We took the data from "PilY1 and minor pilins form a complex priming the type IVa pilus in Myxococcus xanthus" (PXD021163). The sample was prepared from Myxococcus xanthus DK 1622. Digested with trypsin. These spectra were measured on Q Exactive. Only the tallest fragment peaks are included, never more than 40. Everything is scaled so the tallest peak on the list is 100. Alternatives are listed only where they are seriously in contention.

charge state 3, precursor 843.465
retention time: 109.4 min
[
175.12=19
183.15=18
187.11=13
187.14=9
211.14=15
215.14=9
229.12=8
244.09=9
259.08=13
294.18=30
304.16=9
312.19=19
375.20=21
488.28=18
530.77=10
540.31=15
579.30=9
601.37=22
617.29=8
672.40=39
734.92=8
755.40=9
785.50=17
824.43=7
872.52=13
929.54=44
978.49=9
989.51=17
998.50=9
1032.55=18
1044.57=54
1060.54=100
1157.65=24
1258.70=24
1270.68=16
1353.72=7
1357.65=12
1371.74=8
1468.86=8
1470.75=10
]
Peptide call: DVTSRPVSFAPLTLDGSLALLAER
Estimated probability: 99%
Mods: none | Elemental formula: C112H186N30O36 | Matched intensity: 88% | Bond coverage: 16 of 23 | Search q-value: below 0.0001 | Protein's organism: Myxococcus xanthus | Order not fixed by the main ion series: D1-V7, S8-F9
Ions assigned:
- b10, 1060.54
- y10, 1044.57
- y9, 929.54
- y6, 672.40
- internal PLT-H2O, 294.18
- y12, 1258.70
- y11, 1157.65
- y5, 601.37
- y3, 375.20
- y1, 175.12
- internal PLT, 312.19
- y4, 488.28
- a10, 1032.55
- internal PL-CO, 183.15
- y7, 785.50
- b9, 989.51
- b12, 1270.68
- internal PL, 211.14
- internal PLTLD, 540.31
- y8, 872.52
- a2, 187.11
- b10^2, 530.77
- b7, 755.40
- internal LT, 215.14
- b11^2, 579.30
- internal LT-CO, 187.14
- y2, 304.16
- y14^2, 734.92
- internal LD, 229.12
- b13-H2O, 1353.72
- b8-H2O, 824.43